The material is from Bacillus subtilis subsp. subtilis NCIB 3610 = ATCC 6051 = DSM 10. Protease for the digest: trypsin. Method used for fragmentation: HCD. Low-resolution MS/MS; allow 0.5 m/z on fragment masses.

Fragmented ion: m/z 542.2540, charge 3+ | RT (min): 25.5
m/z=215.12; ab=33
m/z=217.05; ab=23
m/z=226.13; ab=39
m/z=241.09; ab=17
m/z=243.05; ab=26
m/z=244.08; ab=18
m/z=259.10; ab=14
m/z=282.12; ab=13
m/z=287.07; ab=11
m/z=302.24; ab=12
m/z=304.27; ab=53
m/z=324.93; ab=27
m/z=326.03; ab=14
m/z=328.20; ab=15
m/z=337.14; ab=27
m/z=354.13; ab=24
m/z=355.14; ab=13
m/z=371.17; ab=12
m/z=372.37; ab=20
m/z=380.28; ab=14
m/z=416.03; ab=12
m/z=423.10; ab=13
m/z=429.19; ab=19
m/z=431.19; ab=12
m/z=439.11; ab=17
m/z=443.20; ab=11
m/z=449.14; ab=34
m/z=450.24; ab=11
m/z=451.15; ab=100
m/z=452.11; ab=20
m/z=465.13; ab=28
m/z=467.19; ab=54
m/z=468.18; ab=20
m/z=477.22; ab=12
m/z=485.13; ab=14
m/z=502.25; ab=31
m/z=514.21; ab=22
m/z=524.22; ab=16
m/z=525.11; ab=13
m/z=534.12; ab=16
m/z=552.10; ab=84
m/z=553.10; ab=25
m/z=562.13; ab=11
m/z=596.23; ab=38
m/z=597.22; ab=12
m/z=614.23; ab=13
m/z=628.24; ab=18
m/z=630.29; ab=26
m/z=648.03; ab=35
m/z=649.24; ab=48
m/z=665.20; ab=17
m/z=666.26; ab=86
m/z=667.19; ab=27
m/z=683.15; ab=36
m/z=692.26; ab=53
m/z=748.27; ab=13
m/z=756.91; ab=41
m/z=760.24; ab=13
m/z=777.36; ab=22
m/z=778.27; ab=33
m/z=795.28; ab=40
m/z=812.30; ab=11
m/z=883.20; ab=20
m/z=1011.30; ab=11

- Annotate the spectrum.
  304.27 y2
451.15 y3
552.10 y4
666.26 y5
795.28 y6
1011.30 y8
748.27 y12++
485.13 b4
243.05 b4++
614.23 b5
287.07 y2-NH3
649.24 y5-NH3
354.13 b3-H2O
467.19 b4-H2O
596.23 b5-H2O
812.30 b7-H2O
452.11 y3 13C
553.10 y4 13C
667.19 y5 13C

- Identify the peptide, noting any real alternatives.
  ENKLESEENTFER 0.99